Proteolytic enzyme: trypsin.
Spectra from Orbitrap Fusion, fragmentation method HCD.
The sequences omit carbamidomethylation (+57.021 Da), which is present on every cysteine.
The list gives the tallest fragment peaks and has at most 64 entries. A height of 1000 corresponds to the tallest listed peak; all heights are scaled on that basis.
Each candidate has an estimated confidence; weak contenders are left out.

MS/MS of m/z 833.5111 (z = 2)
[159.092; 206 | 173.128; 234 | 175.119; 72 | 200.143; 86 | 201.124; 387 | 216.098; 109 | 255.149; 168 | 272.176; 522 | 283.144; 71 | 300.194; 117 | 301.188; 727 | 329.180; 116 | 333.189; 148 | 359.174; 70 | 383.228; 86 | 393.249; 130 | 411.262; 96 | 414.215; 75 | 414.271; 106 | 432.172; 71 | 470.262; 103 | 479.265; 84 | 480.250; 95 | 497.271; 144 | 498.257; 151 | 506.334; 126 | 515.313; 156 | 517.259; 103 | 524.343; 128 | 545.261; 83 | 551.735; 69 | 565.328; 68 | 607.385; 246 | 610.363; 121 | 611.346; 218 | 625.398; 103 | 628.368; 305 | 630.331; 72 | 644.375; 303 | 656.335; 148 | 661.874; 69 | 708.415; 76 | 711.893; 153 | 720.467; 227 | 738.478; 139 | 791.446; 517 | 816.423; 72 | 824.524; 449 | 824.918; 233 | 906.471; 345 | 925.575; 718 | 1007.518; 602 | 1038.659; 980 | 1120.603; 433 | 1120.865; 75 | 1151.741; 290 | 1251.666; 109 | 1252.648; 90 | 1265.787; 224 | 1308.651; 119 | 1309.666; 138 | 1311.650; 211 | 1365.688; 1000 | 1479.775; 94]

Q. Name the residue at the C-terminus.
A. Lysine (K)

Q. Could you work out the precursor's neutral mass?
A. Take the m/z, subtract 1.00728, multiply what remains by 2, and you get 1665.008 Da.

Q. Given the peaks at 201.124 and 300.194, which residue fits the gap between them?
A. Spacing 99.070 -> valine (V), residue mass 99.068.

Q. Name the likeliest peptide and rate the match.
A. SLVTNIITPLVTIPGK, secure, 99%

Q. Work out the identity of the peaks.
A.
173.128 a2
201.124 b2
300.194 b3
301.188 y3
329.180 TNI internal
383.228 b4-H2O
411.262 TPLV internal
414.271 y4
497.271 b5-H2O
498.257 b5-NH3
524.343 PLVTI internal
610.363 b6-H2O
611.346 b6-NH3
628.368 b6
824.524 y8
925.575 y9
1038.659 y10
1151.741 y11
1265.787 y12
Likely also present: WLGGMLTNFPTIASR [z=2] - y1 175.119, y3 333.189, b4 414.215, y6 644.375, y7 791.446